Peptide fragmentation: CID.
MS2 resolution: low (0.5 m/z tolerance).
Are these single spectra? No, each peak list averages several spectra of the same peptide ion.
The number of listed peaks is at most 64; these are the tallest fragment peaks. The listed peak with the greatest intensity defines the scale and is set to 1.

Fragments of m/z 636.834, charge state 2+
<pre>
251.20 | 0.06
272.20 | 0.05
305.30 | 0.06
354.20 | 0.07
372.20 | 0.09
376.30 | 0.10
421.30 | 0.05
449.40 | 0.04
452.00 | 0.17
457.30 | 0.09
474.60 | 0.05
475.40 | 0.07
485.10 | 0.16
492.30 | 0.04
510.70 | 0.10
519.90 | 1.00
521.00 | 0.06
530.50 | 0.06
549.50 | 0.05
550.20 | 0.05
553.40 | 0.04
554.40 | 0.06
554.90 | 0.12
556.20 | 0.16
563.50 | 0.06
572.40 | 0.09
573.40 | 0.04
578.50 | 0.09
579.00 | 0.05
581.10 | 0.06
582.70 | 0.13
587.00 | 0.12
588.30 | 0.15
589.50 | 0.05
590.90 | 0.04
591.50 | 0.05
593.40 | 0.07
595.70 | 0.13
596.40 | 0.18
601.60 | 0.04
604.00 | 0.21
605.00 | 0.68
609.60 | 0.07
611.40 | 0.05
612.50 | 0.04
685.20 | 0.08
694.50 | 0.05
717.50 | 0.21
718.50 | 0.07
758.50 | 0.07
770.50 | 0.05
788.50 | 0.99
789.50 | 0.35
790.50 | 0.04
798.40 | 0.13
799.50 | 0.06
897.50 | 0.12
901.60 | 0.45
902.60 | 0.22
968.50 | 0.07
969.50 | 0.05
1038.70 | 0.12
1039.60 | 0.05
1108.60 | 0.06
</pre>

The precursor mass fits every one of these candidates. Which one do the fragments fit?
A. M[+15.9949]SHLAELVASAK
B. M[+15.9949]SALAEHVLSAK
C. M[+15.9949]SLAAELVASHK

A
Count the b and y ions that match: 18 for A, 6 for B and 4 for C.

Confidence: confident, 99%
Peak identities: 305.30: y3, 376.30: y4, 475.40: y5, 588.30: y6, 717.50: y7, 788.50: y8, 901.60: y9, 1038.70: y10, 519.90: y10++, 563.50: y11++, 372.20: b3, 556.20: b5, 685.20: b6, 798.40: b7, 897.50: b8, 968.50: b9, 354.20: b3-H2O, 457.30: a4 or y5-H2O, 485.10: b4 or b9++, 718.50: y7 isotope, 789.50: y8 isotope, 799.50: b7 isotope, 902.60: y9 isotope, 969.50: b9 isotope, 1039.60: y10 isotope